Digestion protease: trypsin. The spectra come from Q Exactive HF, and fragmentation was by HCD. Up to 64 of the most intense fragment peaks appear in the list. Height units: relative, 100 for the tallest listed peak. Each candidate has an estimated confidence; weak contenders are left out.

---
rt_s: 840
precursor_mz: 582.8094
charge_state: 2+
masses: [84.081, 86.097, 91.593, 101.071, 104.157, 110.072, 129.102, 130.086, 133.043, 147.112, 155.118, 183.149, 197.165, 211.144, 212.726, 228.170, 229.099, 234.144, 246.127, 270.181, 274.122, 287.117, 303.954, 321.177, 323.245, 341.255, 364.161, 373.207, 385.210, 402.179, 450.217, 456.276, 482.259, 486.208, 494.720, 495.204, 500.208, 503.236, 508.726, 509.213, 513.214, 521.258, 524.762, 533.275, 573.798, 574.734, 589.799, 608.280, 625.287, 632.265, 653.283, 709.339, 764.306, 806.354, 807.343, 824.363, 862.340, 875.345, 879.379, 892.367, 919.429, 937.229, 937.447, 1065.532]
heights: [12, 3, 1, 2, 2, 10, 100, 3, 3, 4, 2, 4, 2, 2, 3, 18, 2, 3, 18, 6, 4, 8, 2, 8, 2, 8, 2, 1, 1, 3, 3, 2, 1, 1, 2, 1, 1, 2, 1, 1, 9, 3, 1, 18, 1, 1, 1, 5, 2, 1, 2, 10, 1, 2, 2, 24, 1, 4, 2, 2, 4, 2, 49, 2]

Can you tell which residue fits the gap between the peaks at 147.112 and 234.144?
The gap is 87.032, which matches serine (S), residue mass 87.032.

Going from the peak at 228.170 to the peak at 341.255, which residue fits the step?
The gap comes to 113.085. The residue that fits is leucine or isoleucine (L/I), residue mass 113.084.

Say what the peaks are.
147.112 is y1, 234.144 is y2, 321.177 is y3, 450.217 is y4, 521.258 is y5, 608.280 is y6, 709.339 is y7, 824.363 is y8, 937.447 is y9, 1065.532 is y10, 533.275 is y10(2+), 228.170 is b2, 341.255 is b3, 456.276 is b4, 129.102 is y1-H2O, 130.086 is y1-NH3, 806.354 is y8-H2O, 807.343 is y8-NH3, 919.429 is y9-H2O, 524.762 is y10-NH3(2+), 211.144 is b2-NH3, 323.245 is b3-H2O, 573.798 is p-H2O(2+), 84.081 is immonium K-NH3, 86.097 is immonium L/I

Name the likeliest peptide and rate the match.
VKIDTSAESSK
Conf.: very strong
Further peaks fit a co-eluting peptide: C[Carbamidomethyl]LQNHPEHM (2+, m/z 583.25): 274.122 is b2, 287.117 is y2, 402.179 is b3, 513.214 is y4, 653.283 is b5, 879.379 is b7, 892.367 is y7